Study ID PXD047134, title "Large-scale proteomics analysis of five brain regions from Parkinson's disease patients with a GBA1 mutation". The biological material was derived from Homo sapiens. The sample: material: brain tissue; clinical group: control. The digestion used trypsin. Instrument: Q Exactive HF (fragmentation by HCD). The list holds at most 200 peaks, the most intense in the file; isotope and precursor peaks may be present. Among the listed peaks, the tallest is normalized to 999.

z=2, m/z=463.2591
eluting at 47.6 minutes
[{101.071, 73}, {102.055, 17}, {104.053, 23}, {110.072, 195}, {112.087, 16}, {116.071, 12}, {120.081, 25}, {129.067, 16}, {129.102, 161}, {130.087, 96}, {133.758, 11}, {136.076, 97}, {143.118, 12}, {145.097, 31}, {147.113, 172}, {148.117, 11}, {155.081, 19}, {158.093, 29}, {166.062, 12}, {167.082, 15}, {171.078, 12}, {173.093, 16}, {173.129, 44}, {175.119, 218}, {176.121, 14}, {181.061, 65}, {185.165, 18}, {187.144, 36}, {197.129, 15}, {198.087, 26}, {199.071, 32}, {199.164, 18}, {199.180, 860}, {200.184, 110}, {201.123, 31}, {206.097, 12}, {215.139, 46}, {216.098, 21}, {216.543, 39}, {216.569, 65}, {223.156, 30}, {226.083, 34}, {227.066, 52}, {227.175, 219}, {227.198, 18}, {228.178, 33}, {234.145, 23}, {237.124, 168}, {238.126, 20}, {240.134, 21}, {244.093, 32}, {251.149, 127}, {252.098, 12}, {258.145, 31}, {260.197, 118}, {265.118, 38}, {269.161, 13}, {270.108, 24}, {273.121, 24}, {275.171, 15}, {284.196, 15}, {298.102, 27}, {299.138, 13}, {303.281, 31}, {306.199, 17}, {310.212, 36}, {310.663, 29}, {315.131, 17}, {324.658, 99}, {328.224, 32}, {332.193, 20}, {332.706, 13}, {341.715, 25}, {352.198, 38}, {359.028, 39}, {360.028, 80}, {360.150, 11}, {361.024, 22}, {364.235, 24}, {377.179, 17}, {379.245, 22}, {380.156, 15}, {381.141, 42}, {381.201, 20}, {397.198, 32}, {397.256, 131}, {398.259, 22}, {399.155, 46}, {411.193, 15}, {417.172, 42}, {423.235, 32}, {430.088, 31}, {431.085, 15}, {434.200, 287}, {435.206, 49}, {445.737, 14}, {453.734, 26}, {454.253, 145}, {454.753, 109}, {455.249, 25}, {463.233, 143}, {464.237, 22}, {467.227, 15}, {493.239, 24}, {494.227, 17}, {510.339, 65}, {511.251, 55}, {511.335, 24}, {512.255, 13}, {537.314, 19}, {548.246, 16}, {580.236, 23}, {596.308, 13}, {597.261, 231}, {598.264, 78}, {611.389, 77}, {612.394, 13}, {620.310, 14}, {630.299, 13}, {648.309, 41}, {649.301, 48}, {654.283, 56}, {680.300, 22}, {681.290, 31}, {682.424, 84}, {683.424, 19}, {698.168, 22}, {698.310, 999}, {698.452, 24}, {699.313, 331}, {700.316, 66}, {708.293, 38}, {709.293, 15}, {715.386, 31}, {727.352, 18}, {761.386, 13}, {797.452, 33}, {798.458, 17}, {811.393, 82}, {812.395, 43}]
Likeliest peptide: QDATIHLK
Conf.: 0.99
Theoretical neutral mass: 924.5029 Da
Protein: Neural cell adhesion molecule 1 (NCAM1, P13591)
Precursor neutral mass: 924.504 Da
Residues the ladder does not order: none
Annotation: 147.113 y(1) | 260.197 y(2) | 397.256 y(3) | 510.339 y(4) | 611.389 y(5) | 306.199 y(5)(2+) | 682.424 y(6) | 341.715 y(6)(2+) | 797.452 y(7) | 244.093 b(2) | 315.131 b(3) | 129.102 y(1)-H2O | 130.087 y(1)-NH3 | 379.245 y(3)-H2O | 226.083 b(2)-H2O | 227.066 b(2)-NH3 | 298.102 b(3)-NH3 | 399.155 b(4)-NH3 | 511.251 b(5)-H2O | 648.309 b(6)-H2O | 649.301 b(6)-NH3 | 324.658 b(6)-H2O(2+) | 381.201 b(7)-H2O(2+) | 101.071 a(1) | 216.098 a(2) | 454.253 p-H2O(2+) | 352.198 int. TIH | 364.235 int. IHL | 423.235 int. ATIH | 110.072 imm(H) | 148.117 y(1) M+1 | 398.259 y(3) M+1 | 454.753 p-H2O(2+) M+1 | 512.255 b(5)-H2O M+1 | 612.394 y(5) M+1 | 683.424 y(6) M+1 | 798.458 y(7) M+1